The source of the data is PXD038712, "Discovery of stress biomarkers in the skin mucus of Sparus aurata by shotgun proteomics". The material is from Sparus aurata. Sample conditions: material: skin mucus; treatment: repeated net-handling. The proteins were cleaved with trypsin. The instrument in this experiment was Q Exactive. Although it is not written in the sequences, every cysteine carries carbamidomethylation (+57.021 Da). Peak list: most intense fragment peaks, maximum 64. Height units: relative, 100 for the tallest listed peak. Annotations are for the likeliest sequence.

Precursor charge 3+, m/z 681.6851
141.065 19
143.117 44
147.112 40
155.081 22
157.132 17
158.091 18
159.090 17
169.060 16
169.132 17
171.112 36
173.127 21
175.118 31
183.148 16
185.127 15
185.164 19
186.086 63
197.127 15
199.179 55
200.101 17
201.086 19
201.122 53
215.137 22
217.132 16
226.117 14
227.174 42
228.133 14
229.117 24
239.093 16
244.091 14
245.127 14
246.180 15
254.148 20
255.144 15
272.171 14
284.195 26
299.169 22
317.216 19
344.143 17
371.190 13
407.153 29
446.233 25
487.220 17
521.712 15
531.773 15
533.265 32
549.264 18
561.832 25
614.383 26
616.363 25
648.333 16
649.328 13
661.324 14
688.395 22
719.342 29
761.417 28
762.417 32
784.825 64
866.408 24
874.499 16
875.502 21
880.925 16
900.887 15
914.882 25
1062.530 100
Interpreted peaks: {"143.12": "a(2)", "158.09": "y(1)-17", "159.09": "imm(W)", "171.11": "b(2)", "175.12": "y(1)", "284.20": "b(3)", "407.15": "YQD internal", "446.23": "y(4)", "531.77": "y(9)^2", "533.27": "y(5)", "719.34": "y(6)", "866.41": "y(7)", "1062.53": "y(9)"}
Hits:
1) GLIYQDYKPVFWSPSSR: very high, 99%
Molecular formula: C97H139N23O26 | Mass error: +3.6 ppm | Share of listed intensity explained: 27% | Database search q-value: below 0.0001 | Species: Sparus aurata | Observed mass: 2042.033 Da